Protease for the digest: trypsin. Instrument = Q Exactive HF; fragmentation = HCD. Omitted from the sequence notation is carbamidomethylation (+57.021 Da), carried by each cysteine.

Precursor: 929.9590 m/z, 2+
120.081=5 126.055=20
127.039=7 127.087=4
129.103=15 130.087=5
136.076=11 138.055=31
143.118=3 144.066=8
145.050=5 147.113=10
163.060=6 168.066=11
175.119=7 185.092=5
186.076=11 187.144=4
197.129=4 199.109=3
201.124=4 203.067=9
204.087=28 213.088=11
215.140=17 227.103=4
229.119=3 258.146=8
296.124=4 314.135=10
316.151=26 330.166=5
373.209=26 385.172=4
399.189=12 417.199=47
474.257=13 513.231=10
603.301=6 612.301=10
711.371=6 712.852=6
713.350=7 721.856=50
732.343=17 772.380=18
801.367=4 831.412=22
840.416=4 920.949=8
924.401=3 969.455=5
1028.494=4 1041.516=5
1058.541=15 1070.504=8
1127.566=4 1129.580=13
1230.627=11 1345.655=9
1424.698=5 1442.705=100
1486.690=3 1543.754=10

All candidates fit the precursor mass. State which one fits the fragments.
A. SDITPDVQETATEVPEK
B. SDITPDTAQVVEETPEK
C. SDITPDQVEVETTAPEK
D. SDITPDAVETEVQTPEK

Candidate B: SDITPDTAQVVEETPEK. The matched b and y ions number 12 for A, 21 for B, 12 for C and 13 for D.

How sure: confident, 99%
Identified fragments:
129.103	y1-H2O
130.087	y1-NH3
147.113	y1
185.092	internal PD-CO
187.144	internal IT-CO
197.129	internal IT-H2O
199.109	internal TP
201.124	internal DI-CO
203.067	b2
213.088	internal PD
215.140	internal IT
227.103	internal PE
229.119	internal DI
258.146	y2-H2O
296.124	internal TPD-H2O
314.135	internal TPD
316.151	b3
330.166	internal DIT
373.209	y3
385.172	internal PDTA
399.189	b4-H2O
417.199	b4
474.257	y4
513.231	internal PDTAQ
603.301	y5
612.301	internal PDTAQV
712.852	y13-H2O^2
713.350	y13-H2O^2+i
721.856	y13^2
732.343	y6
772.380	y14^2
801.367	b8
831.412	y7
920.949	p-H2O^2
1028.494	b10
1041.516	y9-NH3
1058.541	y9
1127.566	b11
1129.580	y10
1230.627	y11
1345.655	y12
1424.698	y13-H2O
1442.705	y13
1486.690	b14
1543.754	y14